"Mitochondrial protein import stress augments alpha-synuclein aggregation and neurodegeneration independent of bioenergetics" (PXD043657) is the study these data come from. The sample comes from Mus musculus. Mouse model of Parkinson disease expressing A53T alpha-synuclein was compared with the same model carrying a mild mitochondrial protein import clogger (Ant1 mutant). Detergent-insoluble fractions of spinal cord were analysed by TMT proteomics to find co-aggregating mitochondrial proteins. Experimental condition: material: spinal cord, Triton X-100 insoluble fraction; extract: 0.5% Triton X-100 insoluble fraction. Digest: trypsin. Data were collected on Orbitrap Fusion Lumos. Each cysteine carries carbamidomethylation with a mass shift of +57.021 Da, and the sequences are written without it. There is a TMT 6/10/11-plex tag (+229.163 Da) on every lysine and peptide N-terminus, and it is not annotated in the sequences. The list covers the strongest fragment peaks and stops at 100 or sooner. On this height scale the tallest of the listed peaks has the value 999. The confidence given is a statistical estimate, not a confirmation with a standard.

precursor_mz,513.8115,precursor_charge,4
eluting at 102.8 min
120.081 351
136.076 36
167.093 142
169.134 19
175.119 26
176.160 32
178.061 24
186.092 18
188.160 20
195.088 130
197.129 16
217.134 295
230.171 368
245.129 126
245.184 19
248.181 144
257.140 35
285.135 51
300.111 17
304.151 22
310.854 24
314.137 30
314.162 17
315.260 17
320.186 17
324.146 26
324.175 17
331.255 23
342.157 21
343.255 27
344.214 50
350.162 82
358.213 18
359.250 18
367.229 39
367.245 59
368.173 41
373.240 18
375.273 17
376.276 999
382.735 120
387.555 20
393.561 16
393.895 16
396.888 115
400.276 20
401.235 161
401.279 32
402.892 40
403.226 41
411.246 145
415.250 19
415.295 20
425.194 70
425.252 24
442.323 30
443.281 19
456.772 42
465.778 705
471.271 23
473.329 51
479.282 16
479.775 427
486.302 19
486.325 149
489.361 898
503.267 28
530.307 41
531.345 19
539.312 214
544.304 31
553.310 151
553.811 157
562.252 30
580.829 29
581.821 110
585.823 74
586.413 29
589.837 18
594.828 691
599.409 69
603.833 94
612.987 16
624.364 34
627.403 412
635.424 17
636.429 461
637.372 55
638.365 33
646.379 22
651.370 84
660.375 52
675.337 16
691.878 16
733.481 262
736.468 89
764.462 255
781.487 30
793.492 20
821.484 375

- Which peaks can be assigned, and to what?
  120.08 Imm-F | 167.09 int(HG-CO) | 195.09 int(HG) | 217.13 int(PF-CO) | 230.17 intact tag | 245.13 int(PF) | 245.18 y2^2 | 257.14 int(HF-CO) | 285.14 int(HF) | 320.19 b7^3 | 342.16 int(GHF) | 344.21 b1 | 358.21 int(LPF) | 359.25 y1-NH3 | 367.25 y4^2 | 373.24 a2 | 376.28 y1 | 382.74 b5^2 | 401.24 b2 | 402.89 b9^3 | 403.23 b9^3 M+1 | 411.25 b6^2 | 479.78 b7^2 | 486.33 a3 | 489.36 y2 | 544.30 b8-H2O^2 | 553.31 b8^2 | 553.81 b8^2 M+1 | 594.83 b9-H2O^2 | 599.41 a4 | 603.83 b9^2 | 627.40 b4 | 636.43 y3 | 651.37 b10-H2O^2 | 660.38 b10^2 | 733.48 y4 | 736.47 a5 | 764.46 b5 | 793.49 a6 | 821.48 b6

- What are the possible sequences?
  NGLLHGHFTLPFLK - 0.99

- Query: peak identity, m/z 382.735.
  For m/z 382.735, the assignment is b5^2: the first 5 residues (NGLLH), charge 2+.